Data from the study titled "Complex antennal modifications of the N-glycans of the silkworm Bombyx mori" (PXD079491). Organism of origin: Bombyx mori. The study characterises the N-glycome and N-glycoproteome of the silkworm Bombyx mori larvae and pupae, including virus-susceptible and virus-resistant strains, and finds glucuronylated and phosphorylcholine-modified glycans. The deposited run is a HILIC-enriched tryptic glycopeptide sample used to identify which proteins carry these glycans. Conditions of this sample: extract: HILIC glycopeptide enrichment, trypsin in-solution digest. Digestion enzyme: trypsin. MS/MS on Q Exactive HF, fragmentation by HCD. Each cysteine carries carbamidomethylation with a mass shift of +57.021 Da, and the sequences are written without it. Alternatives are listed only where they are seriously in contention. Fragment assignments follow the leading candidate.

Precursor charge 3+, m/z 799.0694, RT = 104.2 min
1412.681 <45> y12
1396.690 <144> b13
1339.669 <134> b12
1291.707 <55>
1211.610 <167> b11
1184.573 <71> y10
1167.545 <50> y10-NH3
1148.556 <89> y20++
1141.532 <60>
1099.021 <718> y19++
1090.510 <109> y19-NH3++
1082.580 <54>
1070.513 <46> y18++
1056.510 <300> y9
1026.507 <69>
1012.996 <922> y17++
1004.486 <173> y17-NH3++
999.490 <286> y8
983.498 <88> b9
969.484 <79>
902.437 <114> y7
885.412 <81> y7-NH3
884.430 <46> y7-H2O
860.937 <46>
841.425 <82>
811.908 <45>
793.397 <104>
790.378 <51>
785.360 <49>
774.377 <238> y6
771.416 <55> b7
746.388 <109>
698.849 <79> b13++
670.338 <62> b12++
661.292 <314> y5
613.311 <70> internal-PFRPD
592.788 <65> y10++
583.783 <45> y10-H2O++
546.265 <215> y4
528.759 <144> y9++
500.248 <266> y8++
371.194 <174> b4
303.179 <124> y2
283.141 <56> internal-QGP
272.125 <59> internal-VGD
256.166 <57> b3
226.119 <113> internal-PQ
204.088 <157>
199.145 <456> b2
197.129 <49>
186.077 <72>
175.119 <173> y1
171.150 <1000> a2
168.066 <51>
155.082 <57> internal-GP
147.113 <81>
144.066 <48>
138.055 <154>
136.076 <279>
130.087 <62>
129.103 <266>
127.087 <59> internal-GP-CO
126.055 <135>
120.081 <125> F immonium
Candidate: VVGDPFRPDVEQGPQIDNEQR [99%]
Molecular formula: C102H159N31O36
Monoisotopic mass: 2394.1564 Da
Mass error: +12.5 ppm
Matched intensity: 78%
Cleavages seen: 15 of 20
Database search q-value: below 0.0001
From protein: Mitochondrial aldehyde dehydrogenase (733015, Q1HPM7)
Taxon: Bombyx mori